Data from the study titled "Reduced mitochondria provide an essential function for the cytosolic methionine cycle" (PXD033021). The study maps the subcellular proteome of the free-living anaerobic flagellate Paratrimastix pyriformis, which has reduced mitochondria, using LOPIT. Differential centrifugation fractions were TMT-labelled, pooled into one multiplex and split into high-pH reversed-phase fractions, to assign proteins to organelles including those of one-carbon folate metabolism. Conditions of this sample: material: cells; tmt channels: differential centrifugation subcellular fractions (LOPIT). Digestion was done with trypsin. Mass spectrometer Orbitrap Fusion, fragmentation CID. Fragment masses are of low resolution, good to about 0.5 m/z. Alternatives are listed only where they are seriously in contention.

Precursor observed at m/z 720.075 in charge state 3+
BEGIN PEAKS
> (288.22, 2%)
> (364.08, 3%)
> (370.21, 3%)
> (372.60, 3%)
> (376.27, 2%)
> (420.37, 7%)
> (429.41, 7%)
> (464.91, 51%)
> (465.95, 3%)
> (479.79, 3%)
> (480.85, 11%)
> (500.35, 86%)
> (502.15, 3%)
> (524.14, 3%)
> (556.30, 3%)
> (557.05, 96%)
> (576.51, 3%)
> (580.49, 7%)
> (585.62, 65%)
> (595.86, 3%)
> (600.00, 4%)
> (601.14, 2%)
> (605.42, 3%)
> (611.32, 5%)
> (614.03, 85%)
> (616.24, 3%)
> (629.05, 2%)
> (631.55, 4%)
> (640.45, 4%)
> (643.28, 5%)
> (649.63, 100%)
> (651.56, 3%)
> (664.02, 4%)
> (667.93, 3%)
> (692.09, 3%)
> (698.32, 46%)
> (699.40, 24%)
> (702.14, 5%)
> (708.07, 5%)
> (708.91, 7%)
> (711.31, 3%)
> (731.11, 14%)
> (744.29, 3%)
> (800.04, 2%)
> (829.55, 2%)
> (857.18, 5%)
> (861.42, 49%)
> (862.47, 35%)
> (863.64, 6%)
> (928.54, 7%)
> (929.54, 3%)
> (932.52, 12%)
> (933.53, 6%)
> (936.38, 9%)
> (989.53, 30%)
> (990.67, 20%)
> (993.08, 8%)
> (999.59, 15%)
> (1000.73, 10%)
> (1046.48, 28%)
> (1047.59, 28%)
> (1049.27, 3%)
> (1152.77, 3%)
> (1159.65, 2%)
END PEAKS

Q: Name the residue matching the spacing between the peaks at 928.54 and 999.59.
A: Delta = 71.05; match: alanine (A) (residue mass 71.04).

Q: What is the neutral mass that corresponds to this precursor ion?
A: 2157.203 Da, which is the difference m/z − 1.00728 multiplied by 3.

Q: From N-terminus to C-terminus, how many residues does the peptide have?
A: Number of residues: 19.

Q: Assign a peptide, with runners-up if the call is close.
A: [TMT6plex]-DIGQTLAAIGGAYPVDVLR
Probability: 99%

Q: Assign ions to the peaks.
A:
  649.63 b12++
  557.05 b9++
  500.35 b8++
  614.03 b11++
  585.62 b10++
  464.91 b7++
  861.42 y7+
  698.32 y6+
  862.47 y7+ isotope
  989.53 y9+
  1046.48 y10+
  699.40 y6+ isotope
  990.67 y9+ isotope
  999.59 b8+
  731.11 b13++
  932.52 y8+
  1000.73 b8+ isotope
  936.38 b17++
  580.49 y11++
  928.54 b7+
  933.53 y8+ isotope
  643.28 b4+
  708.07 y14++
  744.29 b5+
  370.21 y3-NH3+
  651.56 y13++
  929.54 b7+ isotope
  1159.65 y11+
  288.22 y2+